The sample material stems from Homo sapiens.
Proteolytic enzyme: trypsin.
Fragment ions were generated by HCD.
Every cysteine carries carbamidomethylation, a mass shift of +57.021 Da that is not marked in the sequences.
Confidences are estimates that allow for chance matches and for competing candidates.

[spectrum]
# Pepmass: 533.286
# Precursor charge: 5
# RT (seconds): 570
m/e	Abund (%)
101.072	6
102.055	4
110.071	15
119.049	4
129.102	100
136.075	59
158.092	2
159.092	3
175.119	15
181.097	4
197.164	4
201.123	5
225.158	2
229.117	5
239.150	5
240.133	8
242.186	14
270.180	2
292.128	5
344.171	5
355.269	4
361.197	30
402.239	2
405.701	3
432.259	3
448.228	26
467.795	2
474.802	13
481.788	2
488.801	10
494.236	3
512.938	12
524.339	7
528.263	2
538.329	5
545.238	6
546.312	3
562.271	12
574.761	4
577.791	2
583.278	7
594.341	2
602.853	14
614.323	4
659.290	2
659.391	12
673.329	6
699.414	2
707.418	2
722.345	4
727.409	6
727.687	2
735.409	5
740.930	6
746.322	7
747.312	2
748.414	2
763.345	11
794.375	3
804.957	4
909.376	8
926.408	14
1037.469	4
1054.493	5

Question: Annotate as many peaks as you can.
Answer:
| m/z | ion |
|---|---|
| 101.072 | Q immonium |
| 102.055 | E immonium |
| 110.071 | H immonium |
| 136.075 | Y immonium |
| 158.092 | y1-NH3 |
| 159.092 | W immonium |
| 175.119 | y1 |
| 201.123 | internal VE-CO |
| 225.158 | b2-NH3 |
| 229.117 | internal VE |
| 242.186 | b2 |
| 292.128 | internal YQ |
| 344.171 | y2-NH3 |
| 355.269 | b3 |
| 361.197 | y2 |
| 402.239 | b10+++ |
| 448.228 | y3 |
| 488.801 | b8++ |
| 494.236 | internal VEQH |
| 538.329 | b9++ |
| 562.271 | y4 |
| 594.341 | b10-NH3++ |
| 602.853 | b10++ |
| 659.290 | y5-NH3 |
| 659.391 | b11++ |
| 740.930 | b12++ |
| 746.322 | y6-NH3 |
| 763.345 | y6 |
| 794.375 | y12++ |
| 804.957 | b13++ |
| 909.376 | y7-NH3 |
| 926.408 | y7 |
| 1037.469 | y8-NH3 |
| 1054.493 | y8 |

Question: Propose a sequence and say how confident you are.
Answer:
* LKLKVEQHVELYQKYSNNSWR [high, 98%]

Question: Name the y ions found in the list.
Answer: y1, y2, y3, y4, y6, y7, y8 and y12.